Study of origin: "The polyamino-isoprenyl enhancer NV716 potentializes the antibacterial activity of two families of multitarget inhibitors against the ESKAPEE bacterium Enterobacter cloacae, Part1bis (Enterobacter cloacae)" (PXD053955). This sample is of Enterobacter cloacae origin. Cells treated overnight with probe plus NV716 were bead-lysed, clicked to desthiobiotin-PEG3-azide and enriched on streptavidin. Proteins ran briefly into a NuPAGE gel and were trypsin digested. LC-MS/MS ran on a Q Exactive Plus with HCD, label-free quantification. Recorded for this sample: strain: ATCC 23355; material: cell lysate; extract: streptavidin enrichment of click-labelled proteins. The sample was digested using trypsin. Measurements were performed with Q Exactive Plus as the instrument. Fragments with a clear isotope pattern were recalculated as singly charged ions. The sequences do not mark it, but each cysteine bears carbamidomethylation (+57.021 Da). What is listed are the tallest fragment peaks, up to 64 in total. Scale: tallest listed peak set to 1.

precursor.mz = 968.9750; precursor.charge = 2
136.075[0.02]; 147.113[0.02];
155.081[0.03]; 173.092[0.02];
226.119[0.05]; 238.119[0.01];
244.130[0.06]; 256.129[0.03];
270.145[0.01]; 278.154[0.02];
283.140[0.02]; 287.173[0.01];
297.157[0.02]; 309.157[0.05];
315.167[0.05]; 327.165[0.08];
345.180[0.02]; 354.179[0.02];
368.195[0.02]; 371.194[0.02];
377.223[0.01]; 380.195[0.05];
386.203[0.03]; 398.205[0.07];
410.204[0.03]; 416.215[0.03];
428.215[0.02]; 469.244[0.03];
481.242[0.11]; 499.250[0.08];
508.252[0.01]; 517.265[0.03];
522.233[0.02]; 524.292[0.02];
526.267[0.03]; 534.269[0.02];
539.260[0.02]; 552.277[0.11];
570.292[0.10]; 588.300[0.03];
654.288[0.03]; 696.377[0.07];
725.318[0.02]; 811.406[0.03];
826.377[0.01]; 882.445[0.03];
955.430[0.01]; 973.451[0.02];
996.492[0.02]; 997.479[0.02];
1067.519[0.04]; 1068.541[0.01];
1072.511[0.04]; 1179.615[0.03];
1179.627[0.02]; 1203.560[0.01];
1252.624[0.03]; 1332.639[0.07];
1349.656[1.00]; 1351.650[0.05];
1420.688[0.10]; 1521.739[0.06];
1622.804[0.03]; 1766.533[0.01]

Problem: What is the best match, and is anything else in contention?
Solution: ATAATTAPGQANADATFVMK
Chance of being right: 0.99

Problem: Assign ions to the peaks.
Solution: 147.11 -> y1 | 155.08 -> b2-H2O | 173.09 -> b2 | 226.12 -> b3-H2O | 244.13 -> b3 | 270.15 -> int TAP | 278.15 -> y2 | 283.14 -> int PGQ | 287.17 -> a4 | 297.16 -> b4-H2O | 315.17 -> b4 | 327.17 -> int TAPG | 345.18 -> int TAAT | 354.18 -> int APGQ | 371.19 -> int TTAP | 377.22 -> y3 | 398.21 -> b5-H2O | 416.22 -> b5 | 499.25 -> b6-H2O | 517.27 -> b6 | 524.29 -> y4 | 534.27 -> y10^2 | 539.26 -> int PGQANA | 570.29 -> b7-H2O | 588.30 -> b7 | 696.38 -> y6 | 811.41 -> y7 | 882.45 -> y8 | 996.49 -> y9 | 997.48 -> y9 isotope | 1067.52 -> y10 | 1332.64 -> y13-NH3 | 1349.66 -> y13 | 1420.69 -> y14 | 1521.74 -> y15 | 1622.80 -> y16

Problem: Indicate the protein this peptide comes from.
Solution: Type 1 fimbrial protein subunit FimA (fimA, A0A7H8UJS3), residues 166 to 185.

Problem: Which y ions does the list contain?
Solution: y1, y2, y3, y4, y6, y7, y8, y9, y10, y13, y14, y15 and y16.

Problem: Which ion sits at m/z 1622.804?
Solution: That peak, m/z 1622.804, is y16: the last 16 residues (TTAPGQANADATFVMK), charge 1+.

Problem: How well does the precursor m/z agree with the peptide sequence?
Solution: Against the calculated m/z of 968.9753, the error is -0.3 ppm.